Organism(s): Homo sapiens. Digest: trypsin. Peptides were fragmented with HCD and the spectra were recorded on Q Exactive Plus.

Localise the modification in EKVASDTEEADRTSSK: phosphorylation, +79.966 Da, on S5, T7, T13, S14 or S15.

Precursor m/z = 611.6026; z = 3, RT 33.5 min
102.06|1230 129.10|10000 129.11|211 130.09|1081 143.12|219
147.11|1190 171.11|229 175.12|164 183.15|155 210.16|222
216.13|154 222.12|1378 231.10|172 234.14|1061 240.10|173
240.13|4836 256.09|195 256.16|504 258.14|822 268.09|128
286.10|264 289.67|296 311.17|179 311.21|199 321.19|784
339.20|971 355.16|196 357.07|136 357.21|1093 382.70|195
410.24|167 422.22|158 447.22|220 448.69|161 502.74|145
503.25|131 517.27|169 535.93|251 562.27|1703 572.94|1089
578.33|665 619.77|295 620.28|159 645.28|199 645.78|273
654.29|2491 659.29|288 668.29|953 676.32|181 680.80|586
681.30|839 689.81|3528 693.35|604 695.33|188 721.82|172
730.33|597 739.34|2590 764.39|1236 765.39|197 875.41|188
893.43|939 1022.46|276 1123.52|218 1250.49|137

The site is S5: EKVAS[Phospho]DTEEADRTSSK. On the basis of y10++ at 562.27, y11++ at 619.77 and y10 at 1123.52, the site that fits is S5, not T7. Putting the modification on S5 matches y10++ at 562.27, y7 at 764.39 and y8 at 893.43; putting it on T13 does not. There is a fit between y10++ at 562.27, y7 at 764.39 and y8 at 893.43 and S5, and none between y10++ at 562.27, y7 at 764.39 and y8 at 893.43 and S14.

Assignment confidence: secure
Identified fragments: a1 at 102.06, y1-H2O at 129.10, imm(R) at 129.11, y1-NH3 at 130.09, int VA-CO at 143.12, y1 at 147.11, int VA at 171.11, y2-H2O at 216.13, int TE at 231.10, y2 at 234.14, b2-H2O at 240.13, b2 at 258.14, y5++ at 289.67, b3-H2O at 339.20, b3 at 357.21, y7++ at 382.70, b4-H2O at 410.24, y4 at 422.22, y8++ at 447.22, y9-H2O++ at 502.74, y10++ at 562.27, y5 at 578.33, y11++ at 619.77, y12-H3PO4++ at 654.29, y6-NH3 at 676.32, y13-H3PO4++ at 689.81, y6 at 693.35, y14-H3PO4++ at 739.34, y7 at 764.39, y8-H2O at 875.41, y8 at 893.43, y9 at 1022.46, y10 at 1123.52